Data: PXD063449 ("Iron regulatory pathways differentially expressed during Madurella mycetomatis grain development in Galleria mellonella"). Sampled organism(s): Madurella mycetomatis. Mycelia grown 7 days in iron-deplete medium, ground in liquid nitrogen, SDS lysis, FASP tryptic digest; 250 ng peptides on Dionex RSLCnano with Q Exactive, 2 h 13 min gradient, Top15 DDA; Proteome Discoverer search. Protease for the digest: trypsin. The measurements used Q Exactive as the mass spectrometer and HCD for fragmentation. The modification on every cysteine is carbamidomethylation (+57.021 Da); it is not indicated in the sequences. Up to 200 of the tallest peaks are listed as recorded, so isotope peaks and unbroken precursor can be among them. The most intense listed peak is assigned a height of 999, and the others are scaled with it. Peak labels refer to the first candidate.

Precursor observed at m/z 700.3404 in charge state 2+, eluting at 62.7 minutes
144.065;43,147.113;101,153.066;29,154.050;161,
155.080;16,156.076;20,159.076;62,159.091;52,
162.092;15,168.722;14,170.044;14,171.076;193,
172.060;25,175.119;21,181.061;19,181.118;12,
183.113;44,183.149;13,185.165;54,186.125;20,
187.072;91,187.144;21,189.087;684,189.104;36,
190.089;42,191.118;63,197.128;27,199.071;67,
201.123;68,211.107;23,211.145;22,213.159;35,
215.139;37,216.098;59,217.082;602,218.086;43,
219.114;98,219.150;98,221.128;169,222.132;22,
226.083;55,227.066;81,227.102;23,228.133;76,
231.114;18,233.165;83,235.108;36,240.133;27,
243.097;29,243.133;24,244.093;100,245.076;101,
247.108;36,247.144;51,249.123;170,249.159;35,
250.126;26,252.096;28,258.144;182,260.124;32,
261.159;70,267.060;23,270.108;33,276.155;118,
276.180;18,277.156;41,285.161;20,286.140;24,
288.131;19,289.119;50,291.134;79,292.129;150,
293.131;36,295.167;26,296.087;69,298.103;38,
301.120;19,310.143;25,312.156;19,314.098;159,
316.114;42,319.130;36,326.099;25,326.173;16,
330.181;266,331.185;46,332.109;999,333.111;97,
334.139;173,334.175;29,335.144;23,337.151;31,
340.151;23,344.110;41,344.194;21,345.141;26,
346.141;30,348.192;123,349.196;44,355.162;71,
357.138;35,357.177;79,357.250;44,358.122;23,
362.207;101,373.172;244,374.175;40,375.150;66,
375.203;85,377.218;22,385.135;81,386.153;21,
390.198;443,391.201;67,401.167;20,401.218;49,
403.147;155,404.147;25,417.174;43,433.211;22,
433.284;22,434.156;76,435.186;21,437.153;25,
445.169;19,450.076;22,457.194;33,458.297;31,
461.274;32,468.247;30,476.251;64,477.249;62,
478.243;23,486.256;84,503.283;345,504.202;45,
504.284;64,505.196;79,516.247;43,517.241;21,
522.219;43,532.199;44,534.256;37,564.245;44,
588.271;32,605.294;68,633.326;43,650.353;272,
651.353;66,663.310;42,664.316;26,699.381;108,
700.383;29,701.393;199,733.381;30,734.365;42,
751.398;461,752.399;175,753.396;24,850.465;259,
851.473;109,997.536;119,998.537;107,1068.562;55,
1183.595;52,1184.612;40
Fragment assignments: 147.11 -> y1 +K; 276.16 -> y2 +E; 390.20 -> y3 +N; 503.28 -> y4 +L; 650.35 -> y5 +F; 751.40 -> y6 +T; 850.47 -> y7 +V; 997.54 -> y8 +F; 1068.56 -> y9 +A; 1183.60 -> y10 +D; 217.08 -> b2 +SE; 332.11 -> b3 +D; 403.15 -> b4 +A; 258.14 -> y2-18; 373.17 -> y3-17; 486.26 -> y4-17; 633.33 -> y5-17; 733.38 -> y6-18; 734.37 -> y6-17; 199.07 -> b2-18; 314.10 -> b3-18; 385.14 -> b4-18; 532.20 -> b5-18; 189.09 -> a2; 375.15 -> a4; 159.08 -> int. DA-28; 183.11 -> int. VT-18; 187.07 -> int. DA; 191.12 -> int. AF-28; 201.12 -> int. VT; 216.10 -> int. NE-28; 219.11 -> int. AF; 219.15 -> int. FV-28; 221.13 -> int. TF-28; 226.08 -> int. NE-18; 227.07 -> int. ED-18; 228.13 -> int. LN; 231.11 -> int. TF-18; 233.17 -> int. FL-28; 244.09 -> int. NE; 245.08 -> int. ED; 247.14 -> int. FV; 249.12 -> int. TF; 261.16 -> int. FL; 298.10 -> int. EDA-18; 316.11 -> int. EDA; 330.18 -> int. FVT-18; 334.14 -> int. DAF; 344.19 -> int. TFL-18; 348.19 -> int. FVT; 357.18 -> int. LNE; 362.21 -> int. TFL; 375.20 -> int. FLN; 433.21 -> int. DAFV; 461.27 -> int. VTFL; 476.25 -> int. TFLN; 190.09 -> a2 13C; 218.09 -> b2 13C; 222.13 -> int. TF-28 13C; 250.13 -> int. TF 13C; 277.16 -> y2 13C; 331.19 -> int. FVT-18 13C; 333.11 -> b3 13C; 335.14 -> int. DAF 13C; 349.20 -> int. FVT 13C; 374.18 -> y3-17 13C; 391.20 -> y3 13C; 404.15 -> b4 13C; 504.28 -> y4 13C; 651.35 -> y5 13C; 752.40 -> y6 13C; 753.40 -> y6 13C2; 851.47 -> y7 13C; 998.54 -> y8 13C
Call: SEDAFVTFLNEK
Confidence in the match: high, 99%
Runners-up: n/a
Error: -0.3 ppm
Backbone bonds with an ion: 10 of 11
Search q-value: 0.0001
Protein match: protein disulfide-isomerase (MMYC01_203543, A0A175WBI8)
Residues: 238-249
Neutral mass: 1398.666 Da